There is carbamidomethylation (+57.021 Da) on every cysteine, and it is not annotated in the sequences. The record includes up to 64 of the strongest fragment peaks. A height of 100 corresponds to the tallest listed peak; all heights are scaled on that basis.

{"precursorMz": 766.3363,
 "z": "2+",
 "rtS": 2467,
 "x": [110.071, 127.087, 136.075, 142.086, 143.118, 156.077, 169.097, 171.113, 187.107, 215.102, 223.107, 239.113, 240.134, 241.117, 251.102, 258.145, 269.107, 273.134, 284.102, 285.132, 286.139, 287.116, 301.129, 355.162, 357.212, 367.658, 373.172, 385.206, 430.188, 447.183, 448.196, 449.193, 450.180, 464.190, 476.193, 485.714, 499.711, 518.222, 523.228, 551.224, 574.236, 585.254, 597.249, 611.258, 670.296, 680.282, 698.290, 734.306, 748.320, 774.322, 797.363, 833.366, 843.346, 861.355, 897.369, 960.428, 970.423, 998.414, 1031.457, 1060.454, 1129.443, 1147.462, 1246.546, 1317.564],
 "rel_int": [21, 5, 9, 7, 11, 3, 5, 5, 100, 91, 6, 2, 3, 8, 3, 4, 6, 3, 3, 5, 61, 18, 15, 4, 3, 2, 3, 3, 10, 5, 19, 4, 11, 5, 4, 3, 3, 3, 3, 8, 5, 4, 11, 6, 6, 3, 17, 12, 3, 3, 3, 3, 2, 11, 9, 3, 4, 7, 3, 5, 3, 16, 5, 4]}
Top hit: DVAVSYYHFYHM
How sure: very strong
Next best: none close
Mods: none
Calculated mass: 1530.6602 Da
Measured neutral mass: 1530.658 Da
Fragment annotation: {"187.107": "a2", "215.102": "b2", "286.139": "b3", "110.071": "H immonium", "448.196": "internal YHF", "287.116": "y2", "1147.462": "y8", "301.129": "internal YH", "734.306": "y5", "597.249": "y4", "143.118": "internal VA-CO", "450.180": "y3", "897.369": "y6", "136.075": "Y immonium", "551.224": "internal SYYH", "223.107": "internal SY-CO", "611.258": "internal YYHF", "269.107": "y2-H2O", "1246.546": "y9", "574.236": "y8++", "285.132": "internal HF", "171.113": "internal VA", "464.190": "internal YYH", "449.193": "y6++", "258.145": "a3", "585.254": "internal HFYH", "1317.564": "y10", "1129.443": "y8-H2O", "273.134": "internal YH-CO", "357.212": "a4", "385.206": "b4", "251.102": "internal SY"}

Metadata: Organism(s): Homo sapiens. The experiment used HCD for fragmentation.